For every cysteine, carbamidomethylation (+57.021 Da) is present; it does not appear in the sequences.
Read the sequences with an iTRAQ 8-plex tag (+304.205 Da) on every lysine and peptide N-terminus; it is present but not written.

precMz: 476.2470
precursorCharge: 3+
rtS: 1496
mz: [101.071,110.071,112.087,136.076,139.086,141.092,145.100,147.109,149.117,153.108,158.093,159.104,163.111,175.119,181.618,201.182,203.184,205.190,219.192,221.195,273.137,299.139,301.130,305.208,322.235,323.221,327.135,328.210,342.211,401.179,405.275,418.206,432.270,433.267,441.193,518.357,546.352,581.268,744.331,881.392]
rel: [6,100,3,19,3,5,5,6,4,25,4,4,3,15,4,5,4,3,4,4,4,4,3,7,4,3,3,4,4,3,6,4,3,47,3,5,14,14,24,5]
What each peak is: imm(Q) (101.071); imm(H) (110.071); imm(R-NH3) (112.087); imm(Y) (136.076); y1-NH3 (158.093); y1 (175.119); internal HY-CO (273.137); internal YY-CO (299.139); internal HY (301.130); internal YY (327.135); b3++ (342.211); y3-NH3 (401.179); a1 (405.275); y3 (418.206); b1 (433.267); y6++ (441.193); a2 (518.357); b2 (546.352); y4 (581.268); y5 (744.331); y6 (881.392)
Call: QLHYYNER
Confidence in the match: 99%
Alternatives: n/a
Formula: C57[13C]7H95N18[15N]O18
Stretches of unproven order: N6-E7

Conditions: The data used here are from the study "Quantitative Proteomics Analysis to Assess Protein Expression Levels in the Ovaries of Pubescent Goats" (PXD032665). The sample was sourced from Capra hircus. Enzymatic digestion was performed using trypsin. Data were collected on Q Exactive HF.